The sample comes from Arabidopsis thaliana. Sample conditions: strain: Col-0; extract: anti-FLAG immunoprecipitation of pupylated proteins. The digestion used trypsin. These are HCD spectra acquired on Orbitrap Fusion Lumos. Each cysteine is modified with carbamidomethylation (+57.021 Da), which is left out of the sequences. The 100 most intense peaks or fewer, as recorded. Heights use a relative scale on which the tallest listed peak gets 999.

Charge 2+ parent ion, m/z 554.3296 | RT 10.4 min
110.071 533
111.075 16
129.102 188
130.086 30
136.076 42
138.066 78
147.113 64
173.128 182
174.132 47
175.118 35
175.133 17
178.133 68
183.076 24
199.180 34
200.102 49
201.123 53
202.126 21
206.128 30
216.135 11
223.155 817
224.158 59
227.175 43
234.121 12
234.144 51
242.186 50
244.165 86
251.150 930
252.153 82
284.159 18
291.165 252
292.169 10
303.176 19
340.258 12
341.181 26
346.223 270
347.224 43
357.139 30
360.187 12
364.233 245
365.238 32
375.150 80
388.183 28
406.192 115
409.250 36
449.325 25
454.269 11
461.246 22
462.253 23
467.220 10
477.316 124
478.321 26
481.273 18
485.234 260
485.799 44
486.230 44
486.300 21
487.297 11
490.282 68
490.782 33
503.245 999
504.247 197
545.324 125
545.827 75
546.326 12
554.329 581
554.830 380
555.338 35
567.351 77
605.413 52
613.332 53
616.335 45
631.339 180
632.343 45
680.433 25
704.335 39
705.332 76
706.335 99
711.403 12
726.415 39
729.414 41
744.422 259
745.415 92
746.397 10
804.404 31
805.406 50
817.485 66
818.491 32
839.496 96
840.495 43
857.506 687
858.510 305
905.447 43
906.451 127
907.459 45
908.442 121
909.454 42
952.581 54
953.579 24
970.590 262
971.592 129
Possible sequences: {"HLILKPN[Deamidated]GSK": 0.99}
Modifications: deamidation on N7
Theoretical neutral mass: 1106.6448 Da
Explained intensity: 81%
Order not fixed by the main ion series: none
Fragment matches: 147.11: y1 +K; 234.14: y2 +S; 291.17: y3 +G; 406.19: y4 +N[Deamidated]; 503.25: y5 +P; 631.34: y6 +K; 744.42: y7 +L; 857.51: y8 +I; 970.59: y9 +L; 485.80: y9(2+); 251.15: b2 +HL; 364.23: b3 +I; 477.32: b4 +L; 605.41: b5 +K; 817.49: b7 +PN[Deamidated]; 409.25: b7(2+); 481.27: b9(2+) +GS; 129.10: y1-H2O; 130.09: y1-NH3; 216.14: y2-H2O; 388.18: y4-H2O; 485.23: y5-H2O; 613.33: y6-H2O; 726.42: y7-H2O; 839.50: y8-H2O; 952.58: y9-H2O; 346.22: b3-H2O; 223.16: a2; 449.33: a4; 545.32: prec-H2O(2+); 554.33: prec(2+); 199.18: internal LI-CO; 227.18: internal LI; 242.19: internal LK; 340.26: internal LIL; 341.18: internal KPN[Deamidated]; 357.14: internal PN[Deamidated]GS; 110.07: imm(H); 111.08: imm(H)+i; 224.16: a2+i; 252.15: b2+i; 292.17: y3+i; 347.22: b3-H2O+i; 365.24: b3+i; 478.32: b4+i; 486.30: y9(2+)+i; 504.25: y5+i; 545.83: prec-H2O(2+)+i; 546.33: prec-H2O(2+)+2i; 554.83: prec(2+)+i; 632.34: y6+i; 818.49: b7+i; 840.50: y8-H2O+i; 858.51: y8+i; 953.58: y9-H2O+i; 971.59: y9+i